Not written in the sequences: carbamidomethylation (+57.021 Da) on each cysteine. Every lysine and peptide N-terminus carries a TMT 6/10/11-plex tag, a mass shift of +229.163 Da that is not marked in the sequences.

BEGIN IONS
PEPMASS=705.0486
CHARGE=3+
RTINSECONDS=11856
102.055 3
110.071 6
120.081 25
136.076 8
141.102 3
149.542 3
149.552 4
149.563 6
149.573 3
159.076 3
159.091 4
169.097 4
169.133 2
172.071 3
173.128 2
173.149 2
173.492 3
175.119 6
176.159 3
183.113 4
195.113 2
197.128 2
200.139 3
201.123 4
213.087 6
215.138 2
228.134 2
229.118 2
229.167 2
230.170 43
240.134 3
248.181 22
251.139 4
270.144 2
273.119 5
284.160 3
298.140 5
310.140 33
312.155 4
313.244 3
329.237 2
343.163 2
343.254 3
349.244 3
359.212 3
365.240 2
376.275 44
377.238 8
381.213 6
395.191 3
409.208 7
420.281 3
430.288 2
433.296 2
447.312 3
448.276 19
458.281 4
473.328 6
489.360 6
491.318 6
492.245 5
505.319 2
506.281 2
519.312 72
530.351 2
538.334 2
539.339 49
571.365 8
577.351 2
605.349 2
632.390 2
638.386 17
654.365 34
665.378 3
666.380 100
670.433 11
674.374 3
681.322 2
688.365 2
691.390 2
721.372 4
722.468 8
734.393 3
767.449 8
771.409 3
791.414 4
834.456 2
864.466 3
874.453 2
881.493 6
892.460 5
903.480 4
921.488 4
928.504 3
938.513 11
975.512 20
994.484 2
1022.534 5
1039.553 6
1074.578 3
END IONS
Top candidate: FAAFPPDVTGNLDYK, confident
Mods: only the fixed ones
Formula: C94[13C]8H151N19[15N]2O27
Error: -2.7 ppm
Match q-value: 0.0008
Observed mass: 2112.124 Da
Peptide ends: one end was not made by the enzyme
Peak labels:
- 666.38: b4
- 519.31: b3
- 539.34: y2
- 376.28: y1
- 230.17: whole tag
- 654.37: y3
- 310.14: int(PPD)
- 120.08: immonium F
- 975.51: b7
- 448.28: b2
- 638.39: a4
- 938.51: y6
- 767.45: y4
- 136.08: immonium Y
- 377.24: b1
- 409.21: int(PPDV)
- 213.09: int(PD)
- 1039.55: y7
- 881.49: y5
- 491.32: a3
- 273.12: int(TGN)
- 1022.53: y7-NH3
- 921.49: y6-NH3
- 201.12: int(VT)
- 183.11: int(VT-H2O)
- 312.16: int(PDV)
- 864.47: y5-NH3
- 200.14: int(NL-CO)
- 1074.58: b8
- 172.07: int(GN)
- 159.08: int(TG)
- 420.28: a2
- 349.24: a1
- 173.13: int(VT-CO)
- 228.13: int(NL)
- 229.12: int(LD)
- 195.11: int(PP)
- 343.16: int(NLD)

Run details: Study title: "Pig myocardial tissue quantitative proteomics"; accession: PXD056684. Sampled organism(s): Sus scrofa domesticus. Enzymatic digestion was performed using trypsin. MS instrument: Orbitrap Fusion | fragmentation: HCD.